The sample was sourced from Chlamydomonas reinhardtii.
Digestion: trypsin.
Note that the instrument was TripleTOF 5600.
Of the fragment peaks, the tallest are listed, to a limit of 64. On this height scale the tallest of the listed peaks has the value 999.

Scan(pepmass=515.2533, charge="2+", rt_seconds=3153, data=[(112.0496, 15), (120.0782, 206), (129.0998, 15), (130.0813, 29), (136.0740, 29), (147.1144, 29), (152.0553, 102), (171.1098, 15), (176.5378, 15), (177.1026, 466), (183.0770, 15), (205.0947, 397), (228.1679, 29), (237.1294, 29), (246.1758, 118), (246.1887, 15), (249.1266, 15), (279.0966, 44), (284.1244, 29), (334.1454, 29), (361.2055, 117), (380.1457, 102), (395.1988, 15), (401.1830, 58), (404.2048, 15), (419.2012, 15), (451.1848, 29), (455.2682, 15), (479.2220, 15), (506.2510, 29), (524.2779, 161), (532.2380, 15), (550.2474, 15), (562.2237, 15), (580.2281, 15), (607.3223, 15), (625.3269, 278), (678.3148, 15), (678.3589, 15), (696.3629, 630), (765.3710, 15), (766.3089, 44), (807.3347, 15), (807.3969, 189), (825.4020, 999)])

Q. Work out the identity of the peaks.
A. y(1) at 147.1144; y(3) at 361.2055; y(4) at 524.2779; y(5) at 625.3269; y(6) at 696.3629; y(7) at 825.4020; b(2) at 205.0947; b(3) at 334.1454; y(5)-H2O at 607.3223; y(6)-H2O at 678.3589; y(7)-H2O at 807.3969; y(7)-H2O++ at 404.2048; b(7)-H2O at 766.3089; a(2) at 177.1026; precursor-H2O++ at 506.2510; ATYD internal at 451.1848; TYDV internal at 479.2220; F immonium at 120.0782; Y immonium at 136.0740

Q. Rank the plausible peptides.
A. GFEATYDVK
ID confidence: secure

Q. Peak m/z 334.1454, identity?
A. m/z 334.1454, ion b(3), the first 3 residues (GFE), charge 1+.